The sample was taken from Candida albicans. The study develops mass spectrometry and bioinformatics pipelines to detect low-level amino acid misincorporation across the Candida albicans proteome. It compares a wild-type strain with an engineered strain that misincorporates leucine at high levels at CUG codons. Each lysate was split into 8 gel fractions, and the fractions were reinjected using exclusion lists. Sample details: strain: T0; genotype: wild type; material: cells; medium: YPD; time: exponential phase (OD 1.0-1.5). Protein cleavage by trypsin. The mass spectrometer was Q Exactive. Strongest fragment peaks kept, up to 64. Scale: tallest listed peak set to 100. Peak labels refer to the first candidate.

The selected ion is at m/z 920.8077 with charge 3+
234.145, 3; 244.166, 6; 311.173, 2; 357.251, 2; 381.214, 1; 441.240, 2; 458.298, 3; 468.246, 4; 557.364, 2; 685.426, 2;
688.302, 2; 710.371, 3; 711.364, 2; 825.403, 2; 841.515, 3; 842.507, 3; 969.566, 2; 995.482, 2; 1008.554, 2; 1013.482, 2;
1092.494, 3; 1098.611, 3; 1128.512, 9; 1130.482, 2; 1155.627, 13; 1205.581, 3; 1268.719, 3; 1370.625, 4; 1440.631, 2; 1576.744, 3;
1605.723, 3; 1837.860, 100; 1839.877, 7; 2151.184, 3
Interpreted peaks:
ion	m/z
y2	244.166
y3	357.251
y4	458.298
y5	557.364
y6	685.426
y8	841.515
y9	969.566
y10	1098.611
y11	1155.627
y12	1268.719
b9	1092.494
b10	1205.581
PVN internal	311.173
ID: FEKPVNFDDISAEIGEQGVQVTLPK (confident)
Modified residues: none | Formula: C124H194N30O41 | Theoretical neutral mass: 2759.4018 Da | Precursor error: -0.2 ppm | Explained intensity: 22% | Cleavages seen: 12 of 24 | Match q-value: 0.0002 | Protein: Small heat shock protein 21 (HSP21, Q5AHH4) | Residues: 145-169 | Taxon: Candida albicans | Order not shown by the fragments: F1-D9, S11-E13, G18-V19, P24-K25